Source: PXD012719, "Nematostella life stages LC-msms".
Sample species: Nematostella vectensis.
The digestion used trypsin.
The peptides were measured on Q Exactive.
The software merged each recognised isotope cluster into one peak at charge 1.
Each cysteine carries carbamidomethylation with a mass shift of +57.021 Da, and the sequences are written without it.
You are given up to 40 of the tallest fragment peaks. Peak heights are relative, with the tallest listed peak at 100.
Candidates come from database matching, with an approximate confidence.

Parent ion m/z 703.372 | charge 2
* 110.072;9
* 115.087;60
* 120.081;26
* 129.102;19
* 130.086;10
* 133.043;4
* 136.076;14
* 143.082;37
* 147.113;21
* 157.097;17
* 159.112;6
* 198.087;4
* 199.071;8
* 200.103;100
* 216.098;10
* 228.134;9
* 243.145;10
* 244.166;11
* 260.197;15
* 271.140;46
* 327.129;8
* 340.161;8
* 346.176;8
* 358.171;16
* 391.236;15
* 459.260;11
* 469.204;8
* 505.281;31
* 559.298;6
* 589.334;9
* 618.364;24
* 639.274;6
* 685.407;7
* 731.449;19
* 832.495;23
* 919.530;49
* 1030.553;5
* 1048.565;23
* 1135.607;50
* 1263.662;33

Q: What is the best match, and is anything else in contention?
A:
  (carb)-VGASESTLLNMLK, 90%

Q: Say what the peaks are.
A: 200.10 -> b2 | 115.09 -> a1 | 1135.61 -> y10 | 919.53 -> y8 | 271.14 -> b3 | 143.08 -> b1 | 1263.66 -> y12 | 505.28 -> y4 | 618.36 -> y5 | 1048.57 -> y9 | 832.50 -> y7 | 147.11 -> y1 | 129.10 -> y1-H2O | 731.45 -> y6 | 358.17 -> b4 | 260.20 -> y2 | 391.24 -> y3 | 216.10 -> int(GAS) | 243.15 -> a3 | 130.09 -> y1-NH3 | 228.13 -> int(LN) | 469.20 -> b5-H2O | 340.16 -> b4-H2O | 559.30 -> y10-H2O++ | 1030.55 -> y9-H2O | 198.09 -> int(GAS-H2O)

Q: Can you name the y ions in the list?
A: y1, y2, y3, y4, y5, y6, y7, y8, y9, y10 and y12.

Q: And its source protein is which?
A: 60S acidic ribosomal protein P0 (NEMVEDRAFT_v1g237425, A7SQ36), residues 167 to 179.